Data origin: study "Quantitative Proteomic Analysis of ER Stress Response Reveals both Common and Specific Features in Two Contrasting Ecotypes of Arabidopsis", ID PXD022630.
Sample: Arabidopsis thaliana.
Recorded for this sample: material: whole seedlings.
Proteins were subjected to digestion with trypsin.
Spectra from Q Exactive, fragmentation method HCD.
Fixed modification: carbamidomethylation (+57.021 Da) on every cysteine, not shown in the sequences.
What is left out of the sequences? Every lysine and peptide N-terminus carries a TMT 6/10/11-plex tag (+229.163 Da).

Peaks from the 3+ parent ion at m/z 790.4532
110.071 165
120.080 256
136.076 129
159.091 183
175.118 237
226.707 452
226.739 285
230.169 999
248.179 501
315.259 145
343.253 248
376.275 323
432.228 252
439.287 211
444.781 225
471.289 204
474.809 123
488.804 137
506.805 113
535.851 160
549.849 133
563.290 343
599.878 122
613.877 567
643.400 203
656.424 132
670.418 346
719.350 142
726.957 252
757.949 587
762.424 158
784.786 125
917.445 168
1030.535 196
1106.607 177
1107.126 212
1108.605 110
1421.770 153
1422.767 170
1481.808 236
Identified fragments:
175.118,y_1+
563.290,y_5+
917.445,y_8+
1030.535,y_9+
1481.808,y_13+
432.228,b_2+
444.781,b_4++
549.849,b_6++
613.877,b_7++
670.418,b_8++
726.957,b_9++
784.786,precursor-NH3+++
120.080,F immonium
230.169,cleaved tag
Suggested sequence: SDVKPLQIIQPEGPSFR
Confidence: 0.99
Mods: only the fixed ones
Monoisotopic mass: 2368.3520 Da
Precursor mass error: -6.0 ppm
Intensity explained: 44%
Bonds covered: 8 of 16
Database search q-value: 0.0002
Neutral mass: 2368.338 Da
Residues whose order the peaks leave open: S1-D2, V3-K4, P5-L6, Q10-E12, G13-F16